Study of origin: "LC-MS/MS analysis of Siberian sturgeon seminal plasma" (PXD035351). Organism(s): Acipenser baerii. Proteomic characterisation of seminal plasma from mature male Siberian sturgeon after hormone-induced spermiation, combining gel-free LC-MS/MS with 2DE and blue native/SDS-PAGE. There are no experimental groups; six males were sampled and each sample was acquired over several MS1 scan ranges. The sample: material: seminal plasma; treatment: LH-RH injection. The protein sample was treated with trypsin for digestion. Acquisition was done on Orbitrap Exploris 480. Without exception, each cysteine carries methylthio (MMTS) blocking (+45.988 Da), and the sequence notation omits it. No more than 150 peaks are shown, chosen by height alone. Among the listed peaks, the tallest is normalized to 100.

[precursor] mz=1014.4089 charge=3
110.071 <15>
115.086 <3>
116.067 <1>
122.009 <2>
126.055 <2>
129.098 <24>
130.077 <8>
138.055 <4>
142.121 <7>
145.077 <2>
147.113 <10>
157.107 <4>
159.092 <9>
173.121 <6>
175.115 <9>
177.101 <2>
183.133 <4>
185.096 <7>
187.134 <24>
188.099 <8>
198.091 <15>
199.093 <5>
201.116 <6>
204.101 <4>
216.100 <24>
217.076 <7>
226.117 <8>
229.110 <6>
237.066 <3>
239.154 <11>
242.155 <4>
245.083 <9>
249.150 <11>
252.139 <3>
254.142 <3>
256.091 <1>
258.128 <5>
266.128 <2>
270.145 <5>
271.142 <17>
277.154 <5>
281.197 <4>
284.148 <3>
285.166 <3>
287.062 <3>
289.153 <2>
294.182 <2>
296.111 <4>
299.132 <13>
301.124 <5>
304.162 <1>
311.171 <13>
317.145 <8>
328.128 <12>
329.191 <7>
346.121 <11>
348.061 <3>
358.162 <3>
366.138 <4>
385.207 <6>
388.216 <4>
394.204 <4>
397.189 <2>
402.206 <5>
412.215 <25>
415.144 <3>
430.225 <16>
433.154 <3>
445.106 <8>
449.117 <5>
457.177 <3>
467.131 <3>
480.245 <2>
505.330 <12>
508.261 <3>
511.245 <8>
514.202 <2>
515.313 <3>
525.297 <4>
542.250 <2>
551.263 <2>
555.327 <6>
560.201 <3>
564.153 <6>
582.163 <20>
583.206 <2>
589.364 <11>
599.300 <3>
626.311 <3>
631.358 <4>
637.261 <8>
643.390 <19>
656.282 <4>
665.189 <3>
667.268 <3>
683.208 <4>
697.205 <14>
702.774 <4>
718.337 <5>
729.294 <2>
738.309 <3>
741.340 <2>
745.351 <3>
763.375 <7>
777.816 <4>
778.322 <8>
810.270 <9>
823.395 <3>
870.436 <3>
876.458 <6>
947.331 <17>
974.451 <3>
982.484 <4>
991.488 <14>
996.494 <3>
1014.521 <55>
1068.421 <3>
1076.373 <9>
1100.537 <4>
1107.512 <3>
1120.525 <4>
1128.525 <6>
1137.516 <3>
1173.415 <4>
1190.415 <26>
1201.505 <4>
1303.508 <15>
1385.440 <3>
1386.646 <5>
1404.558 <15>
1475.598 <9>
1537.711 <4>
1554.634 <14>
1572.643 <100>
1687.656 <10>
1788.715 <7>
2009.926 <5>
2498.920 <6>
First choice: LTNTIDETCSETDPATINEHIDHCCK
Estimated probability: 99%
Runners-up: -
Theoretical neutral mass: 3040.2051 Da | Bonds covered: 17 of 25 | Neutral mass: 3040.205 Da | Specificity: one end was not made by the enzyme | Order taken from the database: L1-T4, D6-E11
Marked peaks:
| m/z | ion |
|---|---|
| 110.071 | Imm-H |
| 147.113 | y1 |
| 270.145 | PAT internal |
| 287.062 | HC internal |
| 296.111 | y2 |
| 311.171 | b3-H2O |
| 317.145 | TNT internal |
| 346.121 | DET internal |
| 358.162 | IDE internal |
| 412.215 | b4-H2O |
| 430.225 | b4 |
| 433.154 | SETD internal |
| 445.106 | y3 |
| 525.297 | b5-H2O |
| 564.153 | y4-H2O |
| 582.163 | y4 |
| 626.311 | PATINE internal |
| 697.205 | y5 |
| 702.774 | y11 2+ |
| 729.294 | y12-H2O 2+ |
| 738.309 | y12 2+ |
| 777.816 | y13-H2O 2+ |
| 778.322 | y13-NH3 2+ |
| 810.270 | y6 |
| 870.436 | b8-H2O |
| 947.331 | y7 |
| 1076.373 | y8 |
| 1173.415 | y9-NH3 |
| 1190.415 | y9 |
| 1303.508 | y10 |
| 1404.558 | y11 |
| 1475.598 | y12 |
| 1554.634 | y13-H2O |
| 1572.643 | y13 |
| 1687.656 | y14 |
| 1788.715 | y15 |
| 2498.920 | y21 |